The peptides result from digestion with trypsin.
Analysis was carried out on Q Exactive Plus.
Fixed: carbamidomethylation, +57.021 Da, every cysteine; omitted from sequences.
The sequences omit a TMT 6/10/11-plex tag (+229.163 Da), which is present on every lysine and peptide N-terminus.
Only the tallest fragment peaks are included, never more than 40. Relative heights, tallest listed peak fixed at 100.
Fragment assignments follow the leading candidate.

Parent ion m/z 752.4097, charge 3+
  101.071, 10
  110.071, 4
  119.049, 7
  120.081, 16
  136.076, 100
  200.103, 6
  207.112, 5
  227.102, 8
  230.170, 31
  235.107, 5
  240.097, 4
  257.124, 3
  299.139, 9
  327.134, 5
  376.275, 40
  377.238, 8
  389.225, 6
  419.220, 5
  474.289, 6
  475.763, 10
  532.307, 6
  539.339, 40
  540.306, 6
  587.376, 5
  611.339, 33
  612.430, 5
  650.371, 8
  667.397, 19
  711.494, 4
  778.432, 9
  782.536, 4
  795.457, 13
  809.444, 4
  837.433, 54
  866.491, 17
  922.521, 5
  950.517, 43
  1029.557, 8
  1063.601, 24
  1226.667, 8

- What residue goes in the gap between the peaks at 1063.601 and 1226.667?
  The peaks are 163.066 apart, matching tyrosine (Y) with residue mass 163.063.

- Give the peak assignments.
  y1 +K 376.275, y2 +Y 539.339, y3 +Q 667.397, y4 +Q 795.457, y5 +A 866.491, y6 +Y 1029.557, b1 +F 377.238, b2 +Y 540.306, b3 +A 611.339, b5 +PE 837.433, b6 +L 950.517, b7 +L 1063.601, b8 +Y 1226.667, y3-NH3 650.371, y4-NH3 778.432, a5 809.444, a6 922.521, internal AQ 200.103, internal YA-CO 207.112, internal PE 227.102, internal YA 235.107, internal QQ 257.124, internal YY-CO 299.139, internal YY 327.134, imm Q 101.071, imm F 120.081, imm Y 136.076, whole tag 230.170

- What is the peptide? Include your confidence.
    FYAPELLYYAQQYK | 99%

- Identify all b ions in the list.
  b1, b2, b3, b5, b6, b7 and b8.

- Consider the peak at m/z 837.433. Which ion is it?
  m/z 837.433, ion b5, the first 5 residues (FYAPE), charge 1+.